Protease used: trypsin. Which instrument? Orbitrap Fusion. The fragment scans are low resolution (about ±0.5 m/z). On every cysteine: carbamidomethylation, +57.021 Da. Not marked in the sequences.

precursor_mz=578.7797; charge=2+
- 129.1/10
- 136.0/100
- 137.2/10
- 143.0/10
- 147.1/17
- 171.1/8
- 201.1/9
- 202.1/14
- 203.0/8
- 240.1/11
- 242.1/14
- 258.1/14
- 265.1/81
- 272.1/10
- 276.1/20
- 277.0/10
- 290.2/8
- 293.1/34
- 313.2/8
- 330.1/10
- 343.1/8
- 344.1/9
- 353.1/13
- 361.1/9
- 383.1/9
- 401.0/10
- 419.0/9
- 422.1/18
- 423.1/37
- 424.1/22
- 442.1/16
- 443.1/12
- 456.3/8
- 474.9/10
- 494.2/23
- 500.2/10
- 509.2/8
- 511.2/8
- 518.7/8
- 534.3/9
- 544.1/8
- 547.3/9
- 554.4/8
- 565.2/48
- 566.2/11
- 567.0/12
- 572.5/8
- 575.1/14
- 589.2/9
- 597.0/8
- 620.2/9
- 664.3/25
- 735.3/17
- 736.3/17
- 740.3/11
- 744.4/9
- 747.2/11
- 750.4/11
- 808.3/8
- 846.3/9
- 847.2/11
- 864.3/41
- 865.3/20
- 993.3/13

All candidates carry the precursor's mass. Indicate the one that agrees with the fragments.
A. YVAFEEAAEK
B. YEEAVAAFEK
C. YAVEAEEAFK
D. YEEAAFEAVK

B

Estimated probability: 99%
Peak annotations:
  129.1 y1-H2O
  147.1 y1
  258.1 y2-H2O
  265.1 a2
  276.1 y2
  293.1 b2
  422.1 b3
  423.1 y3
  494.2 y4
  565.2 y5
  566.2 y5 M+1
  664.3 y6
  735.3 y7
  864.3 y8
  865.3 y8 M+1
  993.3 y9 or b9-NH3